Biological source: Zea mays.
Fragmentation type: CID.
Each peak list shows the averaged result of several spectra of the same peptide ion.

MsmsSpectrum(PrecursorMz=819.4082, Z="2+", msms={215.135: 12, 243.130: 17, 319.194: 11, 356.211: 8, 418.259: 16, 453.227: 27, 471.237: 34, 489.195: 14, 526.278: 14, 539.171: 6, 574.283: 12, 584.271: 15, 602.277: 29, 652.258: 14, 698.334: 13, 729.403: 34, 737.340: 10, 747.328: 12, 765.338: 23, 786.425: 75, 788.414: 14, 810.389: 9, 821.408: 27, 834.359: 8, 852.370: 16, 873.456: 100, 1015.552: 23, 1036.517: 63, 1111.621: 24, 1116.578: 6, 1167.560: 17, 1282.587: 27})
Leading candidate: ELIDMYSGPDVVTAK (confidence 0.99)
Mods: none
Explained intensity: 78%
Peaks accounted for: y3 +TAK 319.194, y4 +V 418.259, y7 +PDV 729.403, y8 +G 786.425, y9 +S 873.456, y10 +Y 1036.517, y11 +M 1167.560, y12 +D 1282.587, y13++ +I 698.334, b2 +EL 243.130, b3 +I 356.211, b4 +D 471.237, b5 +M 602.277, b6 +Y 765.338, b7 +S 852.370, b4-H2O 453.227, b6-H2O 747.328, b7-H2O 834.359, a2 215.135, a5 574.283, a6 737.340, parent-H2O++ 810.389